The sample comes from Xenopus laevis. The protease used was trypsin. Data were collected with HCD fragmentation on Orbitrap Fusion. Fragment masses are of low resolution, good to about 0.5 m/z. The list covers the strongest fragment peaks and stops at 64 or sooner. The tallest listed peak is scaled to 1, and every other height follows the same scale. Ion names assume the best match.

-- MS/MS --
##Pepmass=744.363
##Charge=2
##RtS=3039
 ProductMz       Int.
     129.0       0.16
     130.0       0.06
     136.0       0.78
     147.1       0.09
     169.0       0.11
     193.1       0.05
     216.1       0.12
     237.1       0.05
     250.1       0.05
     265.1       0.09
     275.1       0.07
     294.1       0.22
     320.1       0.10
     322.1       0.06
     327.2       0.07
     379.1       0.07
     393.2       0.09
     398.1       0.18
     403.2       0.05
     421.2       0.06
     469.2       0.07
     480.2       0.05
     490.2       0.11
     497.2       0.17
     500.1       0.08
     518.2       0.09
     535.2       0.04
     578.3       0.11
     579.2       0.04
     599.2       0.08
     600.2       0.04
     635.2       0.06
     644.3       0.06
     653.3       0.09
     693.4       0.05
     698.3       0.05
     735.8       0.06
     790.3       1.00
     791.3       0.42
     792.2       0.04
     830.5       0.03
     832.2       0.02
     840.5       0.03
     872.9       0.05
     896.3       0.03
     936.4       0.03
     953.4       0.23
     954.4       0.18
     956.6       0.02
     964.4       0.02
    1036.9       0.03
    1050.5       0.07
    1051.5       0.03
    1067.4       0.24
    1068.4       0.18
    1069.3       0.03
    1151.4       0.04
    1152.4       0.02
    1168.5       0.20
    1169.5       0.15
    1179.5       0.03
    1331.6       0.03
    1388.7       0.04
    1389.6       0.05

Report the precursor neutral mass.
The expression (m/z − 1.00728) × 2 evaluates to 1486.711 Da.

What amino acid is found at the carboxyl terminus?
Lysine [K].

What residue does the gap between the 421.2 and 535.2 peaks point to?
Spacing 114.0 -> asparagine (N), residue mass 114.0.

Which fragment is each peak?
mz,ion
147.1,y1
294.1,y2
393.2,y3
578.3,y5
693.4,y6
790.3,y7
953.4,y8
1067.4,y9
1168.5,y10
1331.6,y11
1388.7,y12
320.1,b3
421.2,b4
535.2,b5
698.3,b6
936.4,y8-NH3
1050.5,y9-NH3
1151.4,y10-NH3
403.2,b4-H2O
518.2,b5-NH3
129.0,a2 or y1-H2O
136.0,immonium Y
579.2,y5 M+1
791.3,y7 M+1
954.4,y8 M+1
1051.5,y9-NH3 M+1
1068.4,y9 M+1
1152.4,y10-NH3 M+1
1169.5,y10 M+1

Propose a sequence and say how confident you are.
VGYTNYPDNAVFK
Match probability: 99%
Alternatives: -

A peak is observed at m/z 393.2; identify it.
m/z 393.2: y3, the last 3 residues (VFK), charge 1+.

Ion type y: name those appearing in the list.
y1, y2, y3, y5, y6, y7, y8, y9, y10, y11 and y12.

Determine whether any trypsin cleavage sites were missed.
None.

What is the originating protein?
Pyruvate carboxylase (LOC108715122, A0A1L8GCZ4), residues 649 to 661; number of other genes with the same peptide: 1.